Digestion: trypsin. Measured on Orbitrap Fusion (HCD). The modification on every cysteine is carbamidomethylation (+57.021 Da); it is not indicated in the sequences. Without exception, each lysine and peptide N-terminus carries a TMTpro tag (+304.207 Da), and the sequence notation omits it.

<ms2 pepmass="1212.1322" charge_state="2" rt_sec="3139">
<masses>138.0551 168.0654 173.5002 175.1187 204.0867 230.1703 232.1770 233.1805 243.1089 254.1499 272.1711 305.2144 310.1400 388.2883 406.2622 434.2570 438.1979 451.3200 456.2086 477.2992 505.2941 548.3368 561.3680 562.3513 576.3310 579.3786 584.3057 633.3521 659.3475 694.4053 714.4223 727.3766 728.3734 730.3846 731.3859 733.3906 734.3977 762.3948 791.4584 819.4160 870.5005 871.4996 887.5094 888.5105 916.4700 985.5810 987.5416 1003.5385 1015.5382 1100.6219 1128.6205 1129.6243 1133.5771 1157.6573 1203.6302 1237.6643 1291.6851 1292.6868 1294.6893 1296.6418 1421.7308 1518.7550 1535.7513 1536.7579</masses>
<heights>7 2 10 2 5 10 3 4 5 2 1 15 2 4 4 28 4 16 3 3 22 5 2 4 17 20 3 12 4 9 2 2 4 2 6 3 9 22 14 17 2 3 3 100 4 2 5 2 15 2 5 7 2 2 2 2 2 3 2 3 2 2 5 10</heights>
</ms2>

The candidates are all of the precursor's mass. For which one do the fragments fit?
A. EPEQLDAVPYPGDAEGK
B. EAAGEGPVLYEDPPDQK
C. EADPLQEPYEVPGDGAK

Select B (EAAGEGPVLYEDPPDQK). Matching b and y ions: 2 for A, 17 for B and 6 for C.

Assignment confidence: secure, 99%
Explained peaks: 254.1499 is int(GPV) | 305.2144 is whole tag | 310.1400 is int(DPP) | 406.2622 is a1 | 434.2570 is b1 | 438.1979 is int(PPDQ) | 451.3200 is y1 | 477.2992 is a2 | 505.2941 is b2 | 548.3368 is a3 | 561.3680 is y2-H2O | 562.3513 is y2-NH3 | 576.3310 is b3 | 579.3786 is y2 | 633.3521 is b4 | 694.4053 is y3 | 734.3977 is a5 | 762.3948 is b5 | 791.4584 is y4 | 819.4160 is b6 | 870.5005 is y5-H2O | 888.5105 is y5 | 916.4700 is b7 | 987.5416 is a8 | 1003.5385 is y6 | 1015.5382 is b8 | 1100.6219 is a9 | 1128.6205 is b9 | 1129.6243 is b9 13C | 1203.6302 is parent-NH3²⁺ | 1291.6851 is b10 | 1292.6868 is b10 13C | 1535.7513 is b12